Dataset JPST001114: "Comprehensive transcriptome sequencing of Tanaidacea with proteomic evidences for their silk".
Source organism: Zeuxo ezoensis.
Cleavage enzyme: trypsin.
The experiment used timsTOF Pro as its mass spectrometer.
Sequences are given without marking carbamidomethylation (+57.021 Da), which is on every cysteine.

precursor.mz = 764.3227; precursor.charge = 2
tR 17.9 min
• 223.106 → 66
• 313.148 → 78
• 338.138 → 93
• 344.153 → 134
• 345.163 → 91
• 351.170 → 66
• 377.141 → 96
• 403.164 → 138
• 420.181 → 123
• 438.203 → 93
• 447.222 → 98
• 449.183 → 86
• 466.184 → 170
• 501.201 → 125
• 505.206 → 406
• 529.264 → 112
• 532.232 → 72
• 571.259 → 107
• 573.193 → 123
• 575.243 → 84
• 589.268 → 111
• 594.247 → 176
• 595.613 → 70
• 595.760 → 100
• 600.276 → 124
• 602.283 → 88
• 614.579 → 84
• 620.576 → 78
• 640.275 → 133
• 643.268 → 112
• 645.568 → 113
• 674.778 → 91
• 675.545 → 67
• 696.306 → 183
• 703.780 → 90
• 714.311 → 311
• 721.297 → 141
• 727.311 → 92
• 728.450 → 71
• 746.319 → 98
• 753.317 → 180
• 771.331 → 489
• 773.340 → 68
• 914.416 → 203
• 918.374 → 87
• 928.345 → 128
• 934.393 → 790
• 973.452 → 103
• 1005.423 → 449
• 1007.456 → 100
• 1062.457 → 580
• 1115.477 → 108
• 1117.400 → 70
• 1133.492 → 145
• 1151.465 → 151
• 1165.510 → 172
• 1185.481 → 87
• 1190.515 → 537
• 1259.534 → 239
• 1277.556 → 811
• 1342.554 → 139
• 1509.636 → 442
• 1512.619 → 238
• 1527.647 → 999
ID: SYSGAGAYGNVHSNSG
Estimated probability: 99%
PTMs: none | Chemical formula: C63H90N20O25 | Calculated mass: 1526.6386 Da | Mass error: -5.1 ppm | Share of listed intensity explained: 52% | Bond coverage: 10 of 15 | Source protein: Fibroin 2A (A0A8K1SRZ6) | Location: 282-297 | Precursor neutral mass: 1526.631 Da
Fragment assignments: 501.201 y5; 600.276 y6; 714.311 y7; 771.331 y8; 934.393 y9; 1005.423 y10; 1062.457 y11; 1133.492 y12; 1190.515 y13; 595.760 y13++; 1277.556 y14; 338.138 b3; 466.184 b5; 594.247 b7; 696.306 y7-H2O; 753.317 y8-H2O; 1115.477 y12-H2O; 1259.534 y14-H2O; 377.141 b4-H2O; 505.206 b6-H2O; 674.778 b14-NH3++; 223.106 a2